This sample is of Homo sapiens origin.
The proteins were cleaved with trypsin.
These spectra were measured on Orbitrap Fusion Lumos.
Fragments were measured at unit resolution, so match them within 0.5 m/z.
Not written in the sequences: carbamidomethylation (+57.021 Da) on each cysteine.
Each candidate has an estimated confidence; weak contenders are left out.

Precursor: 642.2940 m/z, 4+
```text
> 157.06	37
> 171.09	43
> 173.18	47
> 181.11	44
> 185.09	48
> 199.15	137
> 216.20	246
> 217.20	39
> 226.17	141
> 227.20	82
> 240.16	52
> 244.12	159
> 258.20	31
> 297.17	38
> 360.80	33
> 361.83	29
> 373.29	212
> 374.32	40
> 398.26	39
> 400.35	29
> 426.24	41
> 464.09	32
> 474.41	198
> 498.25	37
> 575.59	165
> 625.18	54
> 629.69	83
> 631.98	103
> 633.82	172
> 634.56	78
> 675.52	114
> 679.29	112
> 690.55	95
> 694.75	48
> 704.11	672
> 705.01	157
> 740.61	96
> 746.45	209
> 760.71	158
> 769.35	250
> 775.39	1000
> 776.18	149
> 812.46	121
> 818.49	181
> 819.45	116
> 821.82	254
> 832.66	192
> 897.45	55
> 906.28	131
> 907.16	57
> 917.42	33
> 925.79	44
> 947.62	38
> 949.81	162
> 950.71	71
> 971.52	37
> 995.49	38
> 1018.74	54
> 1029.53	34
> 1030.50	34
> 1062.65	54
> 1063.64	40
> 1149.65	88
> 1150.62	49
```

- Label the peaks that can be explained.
  y3 373.29, y4 474.41, y6 690.55, y8 947.62, y9 1062.65, y10 1149.65, y10^2 575.59, y11^2 631.98, y12^2 675.52, y13^2 704.11, y14^2 760.71, y16^2 832.66, y17^2 906.28, y18^2 949.81, y19^3 679.29, y21^3 746.45, y22^3 775.39, y23^3 818.49, b2 244.12, y2-H2O 258.20, b2-H2O 226.17, b4-H2O 400.35, b10-H2O 1029.53, b10-NH3 1030.50, a2 216.20, y3+i 374.32, y9+i 1063.64, y10+i 1150.62

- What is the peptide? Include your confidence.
  NESSNHSFGSLGSLSDKESETPEK
Confidence in the match: near certain

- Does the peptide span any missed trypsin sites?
  Yes, 1; the enzyme did not cut after K17.

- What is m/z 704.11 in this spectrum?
  That peak, m/z 704.11, is y13^2: the last 13 residues (GSLSDKESETPEK), charge 2+.

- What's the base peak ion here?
  For m/z 775.39, the assignment is y22^3: the last 22 residues (SSNHSFGSLGSLSDKESETPEK), charge 3+.

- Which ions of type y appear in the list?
  y3, y4, y6, y8, y9, y10, y11, y12, y13, y14, y16, y17, y18, y19, y21, y22 and y23.